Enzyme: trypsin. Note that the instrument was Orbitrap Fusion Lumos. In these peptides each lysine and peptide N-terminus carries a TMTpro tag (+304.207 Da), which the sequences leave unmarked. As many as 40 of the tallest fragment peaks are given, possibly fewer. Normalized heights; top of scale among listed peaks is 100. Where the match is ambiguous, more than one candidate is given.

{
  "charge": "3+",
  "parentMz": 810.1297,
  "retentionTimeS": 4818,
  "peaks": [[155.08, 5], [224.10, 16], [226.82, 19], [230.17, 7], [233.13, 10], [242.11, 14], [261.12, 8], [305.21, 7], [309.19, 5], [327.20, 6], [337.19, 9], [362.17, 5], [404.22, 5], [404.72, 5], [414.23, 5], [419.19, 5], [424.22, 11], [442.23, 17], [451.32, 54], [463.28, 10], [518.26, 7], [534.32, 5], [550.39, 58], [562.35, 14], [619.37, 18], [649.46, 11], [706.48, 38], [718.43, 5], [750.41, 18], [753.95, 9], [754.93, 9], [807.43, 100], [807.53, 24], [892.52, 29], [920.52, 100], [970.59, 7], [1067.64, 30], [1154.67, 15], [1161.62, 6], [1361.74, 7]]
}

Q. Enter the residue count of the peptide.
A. Residue count: 19.

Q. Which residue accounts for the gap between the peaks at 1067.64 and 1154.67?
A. The interval measures 87.03 and matches serine (S), residue mass 87.03.

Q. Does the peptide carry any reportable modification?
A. Modifications to report: none.

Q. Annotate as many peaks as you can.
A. y1 = 451.32, y2 = 550.39, y3 = 649.46, y4 = 706.48, y5 = 807.53, y6 = 970.59, y7 = 1067.64, y7++ = 534.32, y8 = 1154.67, y12++ = 754.93, b2 = 463.28, b3 = 562.35, b4 = 619.37, b5 = 750.41, b6 = 807.43, b7 = 920.52, b10 = 1161.62, b12 = 1361.74, a7 = 892.52, PG internal = 155.08, PGS-H2O internal = 224.10, PY-CO internal = 233.13, PGS internal = 242.11, PY internal = 261.12, PYT internal = 362.17, PYTG internal = 419.19, PGSIS internal = 442.23, PYTGV internal = 518.26, intact tag = 305.21

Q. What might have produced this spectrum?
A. GTVGMGIPGSISPYTGVVK, confident

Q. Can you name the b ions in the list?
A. b2, b3, b4, b5, b6, b7, b10 and b12.

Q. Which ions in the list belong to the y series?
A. y1, y2, y3, y4, y5, y6, y7, y8 and y12.

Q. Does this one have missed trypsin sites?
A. No missed cleavages.

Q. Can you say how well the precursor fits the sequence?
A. The m/z should be 810.1304 in theory, so the error is -0.8 ppm.